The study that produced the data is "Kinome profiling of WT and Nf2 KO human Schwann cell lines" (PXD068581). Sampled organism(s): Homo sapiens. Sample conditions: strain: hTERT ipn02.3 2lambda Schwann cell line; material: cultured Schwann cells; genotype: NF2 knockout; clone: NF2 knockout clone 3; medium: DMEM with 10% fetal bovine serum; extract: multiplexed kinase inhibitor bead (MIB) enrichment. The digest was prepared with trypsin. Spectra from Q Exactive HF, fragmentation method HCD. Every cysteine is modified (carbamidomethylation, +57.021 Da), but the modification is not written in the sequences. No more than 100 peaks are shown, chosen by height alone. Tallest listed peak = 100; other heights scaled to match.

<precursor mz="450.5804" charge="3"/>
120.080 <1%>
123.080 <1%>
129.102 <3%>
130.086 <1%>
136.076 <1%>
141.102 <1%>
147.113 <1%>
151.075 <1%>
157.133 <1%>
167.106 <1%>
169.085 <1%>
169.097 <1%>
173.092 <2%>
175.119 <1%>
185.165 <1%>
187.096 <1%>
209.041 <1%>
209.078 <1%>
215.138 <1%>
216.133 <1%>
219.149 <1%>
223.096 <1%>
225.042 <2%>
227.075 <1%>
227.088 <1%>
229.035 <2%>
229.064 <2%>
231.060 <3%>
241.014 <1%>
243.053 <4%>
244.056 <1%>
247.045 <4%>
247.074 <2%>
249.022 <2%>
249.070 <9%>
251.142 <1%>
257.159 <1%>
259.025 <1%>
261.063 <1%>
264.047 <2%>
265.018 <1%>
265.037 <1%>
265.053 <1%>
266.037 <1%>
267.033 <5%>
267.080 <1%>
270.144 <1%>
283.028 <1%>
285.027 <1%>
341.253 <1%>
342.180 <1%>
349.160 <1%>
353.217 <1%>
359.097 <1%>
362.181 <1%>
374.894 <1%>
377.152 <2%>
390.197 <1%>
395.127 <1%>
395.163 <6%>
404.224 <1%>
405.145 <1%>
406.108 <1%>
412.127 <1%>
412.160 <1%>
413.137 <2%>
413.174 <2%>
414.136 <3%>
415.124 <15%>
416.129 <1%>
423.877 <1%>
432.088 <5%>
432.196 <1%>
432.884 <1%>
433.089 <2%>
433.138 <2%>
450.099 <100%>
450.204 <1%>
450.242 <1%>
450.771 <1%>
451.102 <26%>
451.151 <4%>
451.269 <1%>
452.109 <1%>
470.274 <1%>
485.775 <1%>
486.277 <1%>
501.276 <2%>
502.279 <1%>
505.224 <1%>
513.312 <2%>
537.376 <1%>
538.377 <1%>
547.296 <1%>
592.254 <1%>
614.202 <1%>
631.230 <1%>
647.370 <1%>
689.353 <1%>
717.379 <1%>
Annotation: 175.119 [y1 +R], 404.224 [y4 +ATG], 501.276 [y5 +P], 251.142 [y5++], 485.775 [y9++], 362.181 [b3-H2O], 215.138 [a2], 120.080 [imm(F)], 486.277 [y9++ M+1], 502.279 [y5 M+1]
Match: EIHPPFKPATGR
Certainty: uncertain